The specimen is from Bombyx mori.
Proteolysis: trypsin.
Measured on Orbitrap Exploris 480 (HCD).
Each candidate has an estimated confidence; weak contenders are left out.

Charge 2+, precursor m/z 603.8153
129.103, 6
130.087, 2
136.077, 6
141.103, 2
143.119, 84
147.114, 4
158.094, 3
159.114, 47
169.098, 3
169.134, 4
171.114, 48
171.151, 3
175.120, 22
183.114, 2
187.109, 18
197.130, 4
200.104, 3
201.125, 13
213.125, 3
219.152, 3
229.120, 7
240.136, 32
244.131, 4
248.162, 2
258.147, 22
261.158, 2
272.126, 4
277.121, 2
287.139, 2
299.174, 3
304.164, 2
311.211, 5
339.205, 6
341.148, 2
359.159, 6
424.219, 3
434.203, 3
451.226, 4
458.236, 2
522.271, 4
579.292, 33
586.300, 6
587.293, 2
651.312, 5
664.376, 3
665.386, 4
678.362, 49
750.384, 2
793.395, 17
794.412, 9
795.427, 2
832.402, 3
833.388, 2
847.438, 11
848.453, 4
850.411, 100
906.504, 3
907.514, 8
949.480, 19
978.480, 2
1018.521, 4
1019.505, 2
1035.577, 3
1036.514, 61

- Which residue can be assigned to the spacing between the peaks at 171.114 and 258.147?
  The gap amounts to 87.033; the matching residue is serine (S) at residue mass 87.032.

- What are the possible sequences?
  AVSVGDVGAFER
ID confidence: 0.99
Lower-ranked matches: none

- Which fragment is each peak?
  175.120 [y1]; 304.164 [y2]; 522.271 [y4]; 579.292 [y5]; 678.362 [y6]; 793.395 [y7]; 850.411 [y8]; 949.480 [y9]; 1036.514 [y10]; 171.114 [b2]; 258.147 [b3]; 158.094 [y1-NH3]; 287.139 [y2-NH3]; 434.203 [y3-NH3]; 832.402 [y8-H2O]; 833.388 [y8-NH3]; 240.136 [b3-H2O]; 339.205 [b4-H2O]; 143.119 [a2]; 159.114 [int. VS-CO]; 169.098 [int. VS-H2O]; 187.109 [int. VS]; 244.131 [int. SVG]; 272.126 [int. VGD]; 277.121 [int. FE]; 359.159 [int. SVGD]

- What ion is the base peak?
  The peak at m/z 850.411 comes from y8, that is, the last 8 residues (GDVGAFER), charge 1+.

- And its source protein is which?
  26S proteasome non-ATPase regulatory subunit 13 (693113, Q2F5J1), residues 248 to 259.